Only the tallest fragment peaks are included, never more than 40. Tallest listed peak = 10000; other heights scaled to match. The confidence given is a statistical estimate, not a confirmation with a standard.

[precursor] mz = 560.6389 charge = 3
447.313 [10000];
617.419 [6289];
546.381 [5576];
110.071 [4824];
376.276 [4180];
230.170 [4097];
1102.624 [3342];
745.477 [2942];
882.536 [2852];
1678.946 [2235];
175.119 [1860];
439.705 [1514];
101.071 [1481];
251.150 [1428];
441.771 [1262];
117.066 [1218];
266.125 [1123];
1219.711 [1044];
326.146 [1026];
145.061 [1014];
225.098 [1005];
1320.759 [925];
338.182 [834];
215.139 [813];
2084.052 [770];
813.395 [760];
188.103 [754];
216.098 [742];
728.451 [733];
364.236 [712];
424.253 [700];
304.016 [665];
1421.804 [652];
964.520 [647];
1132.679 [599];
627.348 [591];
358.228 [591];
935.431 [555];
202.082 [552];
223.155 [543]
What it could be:
  GSNTTSHLHQAVAK[TMT6plex]: firm, 99%
Modified residues: a TMT 6/10/11-plex tag on K14
Chemical formula: C68[13C]4H119N22[15N]O23
Calculated monoisotopic mass: 1678.8954 Da
Cleavages seen: 11 of 13
Protein match: Cytochrome b-c1 complex subunit 2, mitochondrial (UQCRC2, P22695)
Position in protein: 302-315
Precursor neutral mass: 1678.895 Da
Order not fixed by the main ion series: G1-S2, H7-L8
Interpreted peaks:
101.071 → imm(Q)
110.071 → imm(H)
117.066 → a2
145.061 → b2
188.103 → int(NT-CO)
202.082 → int(SN)
216.098 → int(NT)
223.155 → int(HL-CO)
225.098 → int(SH)
230.170 → whole tag
251.150 → int(HL)
266.125 → int(HQ)
326.146 → int(TSH)
338.182 → int(SHL)
376.276 → y1
441.771 → y6^2
447.313 → y2
546.381 → y3
617.419 → y4
728.451 → y5-NH3
745.477 → y5
882.536 → y6
935.431 → b9
1132.679 → y8
1219.711 → y9
1320.759 → y10
1421.804 → y11

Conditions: The specimen is from Homo sapiens. Protease used: trypsin. Data acquired on Q Exactive HF-X. Where isotope peaks gave a fragment's charge, it was converted to its singly charged m/z.